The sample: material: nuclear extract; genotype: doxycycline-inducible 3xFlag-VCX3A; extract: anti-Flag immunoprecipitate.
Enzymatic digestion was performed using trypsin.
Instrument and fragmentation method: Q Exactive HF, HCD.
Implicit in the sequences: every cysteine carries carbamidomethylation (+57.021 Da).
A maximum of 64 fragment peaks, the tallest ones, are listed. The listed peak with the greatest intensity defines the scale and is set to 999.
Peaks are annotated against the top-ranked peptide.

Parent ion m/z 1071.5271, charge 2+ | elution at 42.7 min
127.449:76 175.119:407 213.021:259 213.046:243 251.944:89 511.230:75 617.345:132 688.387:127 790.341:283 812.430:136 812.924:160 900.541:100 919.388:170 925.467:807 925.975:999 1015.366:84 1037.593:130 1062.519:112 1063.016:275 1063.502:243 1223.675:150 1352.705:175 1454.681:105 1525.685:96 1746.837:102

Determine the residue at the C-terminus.
Arginine, R.

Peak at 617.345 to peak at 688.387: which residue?
gap=71.042; residue=alanine (A); residue mass=71.037

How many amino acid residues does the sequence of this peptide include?
Length: 17 residues.

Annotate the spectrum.
175.119	y1 +R
617.345	y5
688.387	y6 +A
900.541	y8 +LV
1037.593	y9 +H
1223.675	y10 +W
1352.705	y11 +E
812.430	y13^2+ +RD
925.467	y15^2+ +PE
790.341	b6
919.388	b7 +E
1454.681	b11
1525.685	b12 +A
1062.519	p-H2O^2+
1063.016	p-NH3^2+
925.975	y15^2+ 13C

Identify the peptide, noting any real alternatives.
YEPERDEWHLVAPMLTR
Confidence: 0.99
Other contenders: none

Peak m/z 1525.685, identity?
The ion b12 gives the peak at m/z 1525.685; it corresponds to the first 12 residues (YEPERDEWHLVA), charge 1+.

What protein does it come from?
Kelch-like ECH-associated protein 1 (KEAP1, Q14145), residues 443 to 459.

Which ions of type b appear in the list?
b6, b7, b11 and b12.

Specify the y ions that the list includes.
y1, y5, y6, y8, y9, y10, y11, y13 and y15.